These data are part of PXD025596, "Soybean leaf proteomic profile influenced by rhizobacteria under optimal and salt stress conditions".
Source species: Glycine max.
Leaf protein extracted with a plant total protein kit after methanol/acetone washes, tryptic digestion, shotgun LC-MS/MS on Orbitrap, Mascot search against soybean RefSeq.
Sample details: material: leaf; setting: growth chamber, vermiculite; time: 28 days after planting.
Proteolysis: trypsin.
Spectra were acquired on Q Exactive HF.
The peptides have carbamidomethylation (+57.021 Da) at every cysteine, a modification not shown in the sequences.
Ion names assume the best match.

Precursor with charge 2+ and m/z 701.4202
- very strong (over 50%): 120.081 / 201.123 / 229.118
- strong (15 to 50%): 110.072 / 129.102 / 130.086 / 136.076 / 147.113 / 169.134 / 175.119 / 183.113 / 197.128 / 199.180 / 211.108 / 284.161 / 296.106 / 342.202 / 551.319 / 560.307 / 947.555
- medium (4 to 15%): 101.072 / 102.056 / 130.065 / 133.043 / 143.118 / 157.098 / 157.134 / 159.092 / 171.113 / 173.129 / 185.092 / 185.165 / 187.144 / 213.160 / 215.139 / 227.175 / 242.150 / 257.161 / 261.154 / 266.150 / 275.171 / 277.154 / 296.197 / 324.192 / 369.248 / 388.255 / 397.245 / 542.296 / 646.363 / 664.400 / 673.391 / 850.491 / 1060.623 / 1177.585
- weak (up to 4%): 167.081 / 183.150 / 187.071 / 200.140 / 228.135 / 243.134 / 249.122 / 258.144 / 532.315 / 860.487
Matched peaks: immonium Q (101.072) | a1+ (102.056) | y1-H2O+ (129.102) | y1-NH3+ (130.086) | immonium Y (136.076) | y1+ (147.113) | internal PS-CO (157.098) | internal PS-H2O (167.081) | internal PS (185.092) | internal VI-CO (185.165) | internal IL-CO (199.180) | a2+ (201.123) | b2-H2O+ (211.108) | internal VI (213.160) | internal IL (227.175) | b2+ (229.118) | internal IQ (242.150) | y2-H2O+ (257.161) | y2-NH3+ (258.144) | internal PSV-H2O (266.150) | y2+ (275.171) | internal IY (277.154) | internal PSV (284.161) | b3-H2O+ (324.192) | b3+ (342.202) | y3+ (388.255) | internal LPSV (397.245) | y4+ (551.319) | internal PSVIY (560.307) | y5+ (664.400) | internal PSVIYI (673.391) | y8+ (947.555)
Candidate peptides:
1) EVILPSVIYIQK (confidence 0.99)
PTMs: none
Explained intensity: 64%
Bond coverage: 8 of 11
Measured neutral mass: 1400.826 Da
Order taken from the database: E1-V2, P5-V7